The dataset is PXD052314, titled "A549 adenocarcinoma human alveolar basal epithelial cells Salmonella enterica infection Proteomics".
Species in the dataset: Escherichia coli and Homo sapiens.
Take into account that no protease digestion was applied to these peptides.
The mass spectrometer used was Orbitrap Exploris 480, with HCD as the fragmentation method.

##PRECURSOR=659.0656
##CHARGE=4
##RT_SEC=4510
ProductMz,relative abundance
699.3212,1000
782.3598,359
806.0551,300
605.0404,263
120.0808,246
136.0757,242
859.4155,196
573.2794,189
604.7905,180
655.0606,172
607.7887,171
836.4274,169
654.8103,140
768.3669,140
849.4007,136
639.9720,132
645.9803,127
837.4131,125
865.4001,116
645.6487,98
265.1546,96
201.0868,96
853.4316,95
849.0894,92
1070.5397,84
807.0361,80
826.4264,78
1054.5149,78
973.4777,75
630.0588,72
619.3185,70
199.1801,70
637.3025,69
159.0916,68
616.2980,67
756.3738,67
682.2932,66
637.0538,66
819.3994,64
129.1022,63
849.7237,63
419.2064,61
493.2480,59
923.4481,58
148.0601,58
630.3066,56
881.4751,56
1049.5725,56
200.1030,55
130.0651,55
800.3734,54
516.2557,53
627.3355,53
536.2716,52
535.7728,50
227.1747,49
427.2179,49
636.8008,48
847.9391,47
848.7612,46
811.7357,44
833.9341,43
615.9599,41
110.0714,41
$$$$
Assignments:
y7	836.4274
y8	973.4777
y9	1070.5397
y9(2+)	535.7728
y15(3+)	645.6487
b6	699.3212
b10(2+)	607.7887
b12(2+)	782.3598
b19(3+)	806.0551
y2-H2O	200.1030
y2-NH3	201.0868
y7-NH3	819.3994
b6-NH3	682.2932
p-NH3(4+)	654.8103
internal-FRD	419.2064
internal-DPFR	516.2557
internal-PFRDWY	865.4001
imm. H	110.0714
imm. F	120.0808
imm. Y	136.0757
imm. W	159.0916
y9(2+) iso1	536.2716
y15(3+) iso1	645.9803
p-NH3(4+) iso1	655.0606
Top candidate: RGPSWDPFRDWYPHSRLFDQA - 90%
PTMs: none
Chemical formula: C122H165N35O32
Theoretical neutral mass: 2632.2360 Da
Precursor mass error: -1.0 ppm
Protein match: Heat shock protein beta-1 (HSPB1, P04792)
Residues: 12-32
Species: Homo sapiens